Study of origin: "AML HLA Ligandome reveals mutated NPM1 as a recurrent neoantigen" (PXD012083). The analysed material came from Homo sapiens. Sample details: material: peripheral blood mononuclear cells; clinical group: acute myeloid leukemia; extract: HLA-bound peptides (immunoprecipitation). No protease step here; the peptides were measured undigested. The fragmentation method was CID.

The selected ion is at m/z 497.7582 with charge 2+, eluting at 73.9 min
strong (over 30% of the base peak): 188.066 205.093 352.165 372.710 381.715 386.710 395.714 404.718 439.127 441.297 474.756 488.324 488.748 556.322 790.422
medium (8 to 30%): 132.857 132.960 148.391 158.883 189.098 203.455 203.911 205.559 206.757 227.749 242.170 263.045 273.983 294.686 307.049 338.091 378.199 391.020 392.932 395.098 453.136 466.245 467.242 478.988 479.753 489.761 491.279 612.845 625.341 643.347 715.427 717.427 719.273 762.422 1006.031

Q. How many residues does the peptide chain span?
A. The peptide is 8 residues long.

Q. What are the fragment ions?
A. {"205.093": "y1", "352.165": "y2", "386.710": "b7-H2O^2+", "395.714": "b7^2+", "441.297": "b4", "488.748": "precursor-H2O^2+", "556.322": "b5", "625.341": "b6-H2O", "643.347": "b6", "762.422": "a7", "790.422": "b7"}

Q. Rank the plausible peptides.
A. RVGKDSFW (90%)

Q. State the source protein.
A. Drebrin-like protein (DBNL, Q9UJU6), residues 173 to 180.

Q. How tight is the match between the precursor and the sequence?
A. Calculated m/z: 497.7589; error: -1.4 ppm.

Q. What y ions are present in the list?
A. y1 and y2.

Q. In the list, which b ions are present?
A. b4, b5, b6 and b7.